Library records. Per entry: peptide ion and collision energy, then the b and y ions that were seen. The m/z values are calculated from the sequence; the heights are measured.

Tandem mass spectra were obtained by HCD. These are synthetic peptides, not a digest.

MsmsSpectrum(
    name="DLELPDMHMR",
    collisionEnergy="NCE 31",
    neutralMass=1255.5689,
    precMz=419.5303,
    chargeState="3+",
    mzs=[786.339,689.286,574.259,450.215,443.218,393.673,358.161,345.147,306.159,287.633,229.118,222.113,175.119],
    intensities=[570,410,420,60,210,1000,40,60,130,100,170,40,110],
    label=["y6","y5","y4","y7^2","y3","y6^2","b3","y5^2","y2","y4^2","b2","y3^2","y1"]
)

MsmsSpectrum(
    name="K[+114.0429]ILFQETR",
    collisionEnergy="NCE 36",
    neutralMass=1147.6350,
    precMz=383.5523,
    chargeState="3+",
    mzs=[793.420,680.336,616.382,533.268,469.313,405.209,356.229,276.167,175.119],
    intensities=[140,670,50,720,340,550,210,1000,560],
    label=["y6","y5","b4","y4","b3","y3","b2","y2","y1"]
)

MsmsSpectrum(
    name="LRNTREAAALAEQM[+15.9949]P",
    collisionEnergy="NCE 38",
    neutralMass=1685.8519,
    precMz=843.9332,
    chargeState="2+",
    mzs=[1424.760,1296.702,1167.659,786.402,712.884,648.855,641.384,584.333,548.815,492.273,456.754,421.236,384.235,270.192,263.106,116.071],
    intensities=[40,70,40,80,950,1000,70,210,230,130,60,30,30,70,80,220],
    label=["b13","b12","b11","b14^2","b13^2","b12^2","b5","b11^2","b10^2","b9^2","b8^2","b7^2","b3","b2","y2","y1"]
)

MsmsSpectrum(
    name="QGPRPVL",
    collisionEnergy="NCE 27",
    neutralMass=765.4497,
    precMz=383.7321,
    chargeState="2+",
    mzs=[638.398,635.362,581.377,536.294,484.324,439.241,328.223,318.185,291.192,268.651,231.170,186.087,132.102],
    intensities=[457,196,1000,326,65,65,261,522,109,174,87,109,804],
    label=["y6","b6","y5","b5","y4","b4","y3","b6^2","y5^2","b5^2","y2","b2","y1"]
)

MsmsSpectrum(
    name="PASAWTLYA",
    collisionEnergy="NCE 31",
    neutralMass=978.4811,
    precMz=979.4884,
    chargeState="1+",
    mzs=[727.377,614.293,513.246,327.166,256.129,169.097],
    intensities=[371,474,608,1000,649,309],
    label=["b7","b6","b5","b4","b3","b2"]
)

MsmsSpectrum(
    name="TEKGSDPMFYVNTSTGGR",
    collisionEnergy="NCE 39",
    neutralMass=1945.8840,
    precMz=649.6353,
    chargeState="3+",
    mzs=[1156.498,1101.532,993.435,954.464,846.366,791.401,715.326,692.332,685.308,665.316,618.273,578.289,503.246,477.242,390.210,358.167,289.162,231.098,175.119],
    intensities=[80,100,230,320,480,530,110,1000,40,40,410,330,70,370,200,120,110,120,570],
    label=["b10","y10","b9","y9","b8","y8","b7","y7","b12^2","y12^2","b6","y6","b5","y5","y4","b7^2","y3","b2","y1"]
)

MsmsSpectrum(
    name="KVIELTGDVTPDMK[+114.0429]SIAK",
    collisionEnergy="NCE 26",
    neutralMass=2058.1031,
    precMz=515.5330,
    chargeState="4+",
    mzs=[1104.572,1003.524,955.546,906.471,856.477,791.444,738.872,700.361,688.348,684.429,660.404,659.837,602.324,583.381,552.790,502.266,492.917,470.297,453.739,418.266,396.226,342.718,341.255,330.706,218.150,147.113],
    intensities=[90,610,50,80,150,80,200,50,590,80,100,90,120,740,590,1000,120,470,30,140,100,110,80,30,70,110],
    label=["y9","y8","b9","y7","b8","y6","y13^2","b13^2","y12^2","b6","y5","y11^2","y10^2","b5","y9^2","y8^2","y13^3","b4","y7^2","y4","y6^2","b6^2","b3","y5^2","y2","y1"]
)